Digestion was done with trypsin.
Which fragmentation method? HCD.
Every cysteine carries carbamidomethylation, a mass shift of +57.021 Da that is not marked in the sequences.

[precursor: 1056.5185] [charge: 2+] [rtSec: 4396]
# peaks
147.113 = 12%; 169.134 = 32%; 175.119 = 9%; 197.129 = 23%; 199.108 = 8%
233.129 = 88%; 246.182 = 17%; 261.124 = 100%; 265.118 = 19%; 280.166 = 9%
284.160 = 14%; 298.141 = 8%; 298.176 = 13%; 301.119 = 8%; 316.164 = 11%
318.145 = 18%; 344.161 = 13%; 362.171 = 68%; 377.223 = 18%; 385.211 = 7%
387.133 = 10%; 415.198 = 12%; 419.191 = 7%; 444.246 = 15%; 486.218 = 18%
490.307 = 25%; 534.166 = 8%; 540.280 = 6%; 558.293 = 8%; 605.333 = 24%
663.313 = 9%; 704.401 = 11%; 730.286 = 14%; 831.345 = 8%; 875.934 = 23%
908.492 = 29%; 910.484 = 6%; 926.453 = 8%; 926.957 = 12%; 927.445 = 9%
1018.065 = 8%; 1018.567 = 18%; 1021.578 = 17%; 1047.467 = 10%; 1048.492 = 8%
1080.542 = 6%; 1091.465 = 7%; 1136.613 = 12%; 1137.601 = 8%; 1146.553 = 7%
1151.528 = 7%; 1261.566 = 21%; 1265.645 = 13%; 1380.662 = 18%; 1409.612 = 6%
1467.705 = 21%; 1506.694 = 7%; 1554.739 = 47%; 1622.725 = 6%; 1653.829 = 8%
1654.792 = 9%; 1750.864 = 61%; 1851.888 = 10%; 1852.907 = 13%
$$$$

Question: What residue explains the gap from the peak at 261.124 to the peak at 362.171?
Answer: The residue matching the gap of 101.047 is threonine (T), residue mass 101.048.

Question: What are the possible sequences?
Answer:
1. PYTPVSSDEDLGFVDLMVK [99%]

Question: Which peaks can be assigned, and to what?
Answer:
| m/z | ion |
|---|---|
| 147.113 | y1 |
| 169.134 | int PV-CO |
| 197.129 | int PV |
| 199.108 | int TP |
| 233.129 | a2 |
| 246.182 | y2 |
| 261.124 | b2 |
| 265.118 | int YT |
| 280.166 | int TPV-H2O |
| 284.160 | int PVS |
| 298.176 | int TPV |
| 344.161 | b3-H2O |
| 362.171 | b3 |
| 377.223 | y3 |
| 385.211 | int TPVS |
| 419.191 | int GFVD |
| 486.218 | int PVSSD |
| 490.307 | y4 |
| 540.280 | b5-H2O |
| 558.293 | b5 |
| 605.333 | y5 |
| 704.401 | y6 |
| 875.934 | y16++ |
| 908.492 | y8 |
| 926.453 | y17++ |
| 926.957 | y17++ isotope |
| 1021.578 | y9 |
| 1091.465 | b10 |
| 1136.613 | y10 |
| 1261.566 | b12 |
| 1265.645 | y11 |
| 1380.662 | y12 |
| 1467.705 | y13 |
| 1554.739 | y14 |
| 1622.725 | b15 |
| 1750.864 | y16 |